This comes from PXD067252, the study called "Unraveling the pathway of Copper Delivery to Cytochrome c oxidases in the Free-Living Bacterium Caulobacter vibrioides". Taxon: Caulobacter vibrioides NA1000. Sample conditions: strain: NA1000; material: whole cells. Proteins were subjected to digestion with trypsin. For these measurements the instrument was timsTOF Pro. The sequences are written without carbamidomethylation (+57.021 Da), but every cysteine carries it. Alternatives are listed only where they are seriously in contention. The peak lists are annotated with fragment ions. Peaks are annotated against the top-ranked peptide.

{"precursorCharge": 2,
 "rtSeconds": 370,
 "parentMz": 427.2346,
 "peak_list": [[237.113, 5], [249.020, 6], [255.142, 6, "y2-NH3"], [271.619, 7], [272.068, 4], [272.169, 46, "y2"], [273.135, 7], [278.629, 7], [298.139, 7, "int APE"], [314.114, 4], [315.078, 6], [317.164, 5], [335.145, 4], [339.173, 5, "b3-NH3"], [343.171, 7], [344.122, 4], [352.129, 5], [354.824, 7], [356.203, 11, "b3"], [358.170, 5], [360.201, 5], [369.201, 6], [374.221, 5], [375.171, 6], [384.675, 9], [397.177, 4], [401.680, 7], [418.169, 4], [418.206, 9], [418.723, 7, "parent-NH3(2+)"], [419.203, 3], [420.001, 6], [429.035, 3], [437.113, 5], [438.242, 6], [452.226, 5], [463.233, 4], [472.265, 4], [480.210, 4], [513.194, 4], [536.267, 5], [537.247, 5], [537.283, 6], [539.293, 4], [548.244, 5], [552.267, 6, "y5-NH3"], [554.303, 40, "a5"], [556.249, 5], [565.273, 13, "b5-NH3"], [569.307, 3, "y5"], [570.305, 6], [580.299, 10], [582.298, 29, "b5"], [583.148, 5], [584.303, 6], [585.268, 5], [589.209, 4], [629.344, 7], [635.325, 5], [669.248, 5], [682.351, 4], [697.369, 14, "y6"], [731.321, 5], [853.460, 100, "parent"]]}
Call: RQAPEPR
Probability: 0.90
PTMs: none
Molecular formula: C35H60N14O11
Theoretical neutral mass: 852.4566 Da
Precursor mass error: -2.3 ppm
Bonds covered: 4 of 6
Organism: Caulobacter vibrioides
Neutral mass: 852.455 Da